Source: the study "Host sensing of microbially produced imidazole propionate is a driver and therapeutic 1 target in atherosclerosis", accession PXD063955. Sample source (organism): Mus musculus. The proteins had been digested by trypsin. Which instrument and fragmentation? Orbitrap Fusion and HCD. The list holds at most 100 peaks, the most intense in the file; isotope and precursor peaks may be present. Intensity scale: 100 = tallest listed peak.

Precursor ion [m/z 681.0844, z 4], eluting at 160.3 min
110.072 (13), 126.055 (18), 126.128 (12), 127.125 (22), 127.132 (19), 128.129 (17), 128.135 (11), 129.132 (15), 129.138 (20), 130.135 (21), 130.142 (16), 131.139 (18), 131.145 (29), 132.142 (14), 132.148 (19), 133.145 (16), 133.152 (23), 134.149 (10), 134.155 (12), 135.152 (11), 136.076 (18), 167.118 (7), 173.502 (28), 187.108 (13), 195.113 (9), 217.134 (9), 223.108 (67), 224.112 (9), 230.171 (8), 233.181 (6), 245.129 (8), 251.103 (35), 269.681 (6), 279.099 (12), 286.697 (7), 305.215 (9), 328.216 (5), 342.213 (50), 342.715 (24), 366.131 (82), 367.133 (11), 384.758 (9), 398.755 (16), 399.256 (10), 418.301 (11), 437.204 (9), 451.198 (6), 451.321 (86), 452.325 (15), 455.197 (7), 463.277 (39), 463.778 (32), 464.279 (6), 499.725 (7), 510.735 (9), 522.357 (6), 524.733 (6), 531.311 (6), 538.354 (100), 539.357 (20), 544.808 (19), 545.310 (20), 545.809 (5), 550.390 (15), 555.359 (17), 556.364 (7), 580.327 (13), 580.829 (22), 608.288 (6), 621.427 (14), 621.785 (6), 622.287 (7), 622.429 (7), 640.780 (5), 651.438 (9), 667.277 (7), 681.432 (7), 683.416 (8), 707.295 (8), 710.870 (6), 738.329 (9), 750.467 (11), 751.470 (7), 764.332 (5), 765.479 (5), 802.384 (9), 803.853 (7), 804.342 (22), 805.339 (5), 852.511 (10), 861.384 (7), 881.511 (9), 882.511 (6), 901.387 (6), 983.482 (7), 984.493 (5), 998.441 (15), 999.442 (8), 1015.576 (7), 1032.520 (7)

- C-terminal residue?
  K = lysine.

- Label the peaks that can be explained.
  538.354 → y(2)
451.321 → y(1)
366.131 → b(3)
223.108 → a(2)
251.103 → b(2)
131.145 → reporter ion
133.152 → reporter ion
127.125 → reporter ion
130.135 → reporter ion
539.357 → y(2) M+1
129.138 → reporter ion
127.132 → reporter ion
132.148 → reporter ion
136.076 → immonium Y
131.139 → reporter ion
128.129 → reporter ion
133.145 → reporter ion
130.142 → reporter ion
452.325 → y(1) M+1
129.132 → reporter ion
132.142 → reporter ion
110.072 → immonium H
126.128 → reporter ion
134.155 → reporter ion
367.133 → b(3) M+1
135.152 → reporter ion
128.135 → reporter ion
134.149 → reporter ion
852.511 → y(5)
224.112 → a(2) M+1
651.438 → y(3)
305.215 → intact tag
1015.576 → y(6)
667.277 → int(PPMEPD)
455.197 → int(PPME)
983.482 → y(14)++
269.681 → y(2)++
765.479 → y(4)

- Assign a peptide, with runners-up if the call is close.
  SYDVPPPPMEPDHPFYSNISK(tmtpro) - near certain, 99%

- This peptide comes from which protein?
  Phosphoglycerate mutase 1 (Pgam1, Q9DBJ1), residues 118 to 138.

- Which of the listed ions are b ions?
  b2 and b3.